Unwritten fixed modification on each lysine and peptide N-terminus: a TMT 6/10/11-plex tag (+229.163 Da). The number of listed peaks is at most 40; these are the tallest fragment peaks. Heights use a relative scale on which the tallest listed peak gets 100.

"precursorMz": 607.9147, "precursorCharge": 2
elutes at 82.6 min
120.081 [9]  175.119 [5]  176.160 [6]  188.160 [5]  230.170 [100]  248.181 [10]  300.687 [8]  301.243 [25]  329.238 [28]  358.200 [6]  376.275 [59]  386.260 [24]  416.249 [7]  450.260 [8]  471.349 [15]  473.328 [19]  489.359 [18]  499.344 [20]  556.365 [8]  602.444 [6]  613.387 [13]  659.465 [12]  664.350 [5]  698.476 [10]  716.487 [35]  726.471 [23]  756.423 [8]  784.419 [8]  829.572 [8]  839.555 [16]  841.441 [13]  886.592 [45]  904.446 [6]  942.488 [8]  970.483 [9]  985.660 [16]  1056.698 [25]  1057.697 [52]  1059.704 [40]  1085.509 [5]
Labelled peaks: y1 +K = 376.275 | y2 +I = 489.359 | y3 +L = 602.444 | y4 +G = 659.465 | y5 +G = 716.487 | y6 +I = 829.572 | y7 +G = 886.592 | b1 +V = 329.238 | b2 +G = 386.260 | b3 +I = 499.344 | b4 +G = 556.365 | b5 +G = 613.387 | b6 +L = 726.471 | b7 +I = 839.555 | a1 = 301.243 | a3 = 471.349 | a6 = 698.476 | whole tag = 230.170
Candidate peptides: {"VGIGGLIK": "99%"}
Molecular formula: C51[13C]8H105N11[15N]2O13
Precursor error: -1.3 ppm
Explained intensity: 63%
Order not fixed by the main ion series: none

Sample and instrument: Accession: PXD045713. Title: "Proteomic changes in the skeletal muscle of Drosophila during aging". Organism: Drosophila melanogaster. Sample conditions: run type: fraction series; strain: w1118; material: thorax (skeletal muscle), male; mixed conditions: age 1 week and 8 weeks; fraction: 14. The proteins were cleaved with trypsin. Instrument and fragmentation method: Orbitrap Fusion, HCD.